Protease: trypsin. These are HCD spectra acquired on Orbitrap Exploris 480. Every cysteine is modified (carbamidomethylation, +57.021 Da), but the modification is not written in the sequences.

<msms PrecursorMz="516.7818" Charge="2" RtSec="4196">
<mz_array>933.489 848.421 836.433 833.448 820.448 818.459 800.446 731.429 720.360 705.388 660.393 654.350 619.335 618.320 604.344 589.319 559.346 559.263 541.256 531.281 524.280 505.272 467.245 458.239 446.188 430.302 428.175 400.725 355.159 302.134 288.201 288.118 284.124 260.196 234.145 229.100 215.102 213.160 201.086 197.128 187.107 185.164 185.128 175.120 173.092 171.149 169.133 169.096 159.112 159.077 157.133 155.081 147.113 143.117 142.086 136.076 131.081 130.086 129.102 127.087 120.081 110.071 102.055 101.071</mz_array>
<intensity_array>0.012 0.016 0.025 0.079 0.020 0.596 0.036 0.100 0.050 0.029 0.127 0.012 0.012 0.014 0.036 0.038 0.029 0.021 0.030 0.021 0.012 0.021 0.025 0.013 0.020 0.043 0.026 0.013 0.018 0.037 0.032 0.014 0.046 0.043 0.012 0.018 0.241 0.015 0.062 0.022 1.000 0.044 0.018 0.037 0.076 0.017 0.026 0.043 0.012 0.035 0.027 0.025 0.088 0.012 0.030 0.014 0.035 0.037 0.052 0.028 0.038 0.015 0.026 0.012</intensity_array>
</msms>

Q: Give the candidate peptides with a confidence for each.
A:
  DVSATEGILK: secure

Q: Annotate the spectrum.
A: 187.107: a(2); 818.459: y(8); 215.102: b(2); 660.393: y(6); 731.429: y(7); 147.113: y(1); 173.092: internal-AT; 129.102: y(1)-18; 284.124: b(3)-18; 430.302: y(4); 260.196: y(2); 130.086: y(1)-17; 302.134: b(3); 800.446: y(8)-18; 131.081: internal-SA-28; 159.077: internal-SA; 559.346: y(5); 102.055: E immonium; 155.081: internal-AT-18; 355.159: b(4)-18; 288.118: internal-TEG; 400.725: y(8)-18^2

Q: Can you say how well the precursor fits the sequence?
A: Since the calculated m/z is 516.7822, the error works out to -0.8 ppm.

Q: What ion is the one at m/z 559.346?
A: The ion observed at m/z 559.346 is y(5). It represents the last 5 residues (EGILK), charge 1+.

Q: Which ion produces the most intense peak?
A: m/z 187.107 is identified as a(2), representing the first 2 residues (DV), charge 1+, minus CO.

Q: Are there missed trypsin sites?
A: Missed cleavages: none.